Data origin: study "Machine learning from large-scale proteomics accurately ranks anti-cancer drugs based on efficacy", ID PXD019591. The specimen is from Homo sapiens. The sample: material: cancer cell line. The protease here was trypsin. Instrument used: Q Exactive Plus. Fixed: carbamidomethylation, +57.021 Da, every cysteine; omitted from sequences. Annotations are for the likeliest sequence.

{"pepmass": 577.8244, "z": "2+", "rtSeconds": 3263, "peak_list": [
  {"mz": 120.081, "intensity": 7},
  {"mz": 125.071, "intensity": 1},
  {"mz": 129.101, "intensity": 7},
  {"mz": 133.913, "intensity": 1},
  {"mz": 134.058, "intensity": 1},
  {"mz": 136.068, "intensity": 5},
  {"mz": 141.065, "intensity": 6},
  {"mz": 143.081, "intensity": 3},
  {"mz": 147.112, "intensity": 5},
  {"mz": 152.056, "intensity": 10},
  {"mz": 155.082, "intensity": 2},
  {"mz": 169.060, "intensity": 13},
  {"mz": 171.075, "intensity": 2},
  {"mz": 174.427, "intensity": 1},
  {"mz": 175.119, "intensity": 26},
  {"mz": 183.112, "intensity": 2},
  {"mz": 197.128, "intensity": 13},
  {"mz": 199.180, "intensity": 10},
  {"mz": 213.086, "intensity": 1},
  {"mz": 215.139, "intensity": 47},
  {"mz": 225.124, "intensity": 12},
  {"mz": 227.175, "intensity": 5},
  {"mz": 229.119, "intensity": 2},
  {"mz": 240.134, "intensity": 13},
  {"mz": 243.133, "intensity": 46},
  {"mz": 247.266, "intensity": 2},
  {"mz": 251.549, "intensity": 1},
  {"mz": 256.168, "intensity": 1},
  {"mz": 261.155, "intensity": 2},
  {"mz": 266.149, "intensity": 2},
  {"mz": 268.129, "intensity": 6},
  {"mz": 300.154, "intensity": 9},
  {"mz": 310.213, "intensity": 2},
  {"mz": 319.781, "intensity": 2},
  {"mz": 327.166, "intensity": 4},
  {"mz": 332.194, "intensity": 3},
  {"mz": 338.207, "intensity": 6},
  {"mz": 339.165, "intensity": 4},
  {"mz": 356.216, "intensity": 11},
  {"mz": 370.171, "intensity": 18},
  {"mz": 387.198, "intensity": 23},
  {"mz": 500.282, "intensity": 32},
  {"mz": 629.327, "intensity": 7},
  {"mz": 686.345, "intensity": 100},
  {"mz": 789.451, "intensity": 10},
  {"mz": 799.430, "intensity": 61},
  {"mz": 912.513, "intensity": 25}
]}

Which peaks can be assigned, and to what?
175.12 y1, 387.20 y3, 500.28 y4, 629.33 y5, 686.35 y6, 799.43 y7, 912.51 y8, 243.13 b2, 356.22 b3, 370.17 y3-NH3, 225.12 b2-H2O, 338.21 b3-H2O, 215.14 a2, 199.18 internal LL-CO, 213.09 internal PD, 227.18 internal LL, 300.15 internal LGE

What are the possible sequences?
ELLLGEIPDR 99%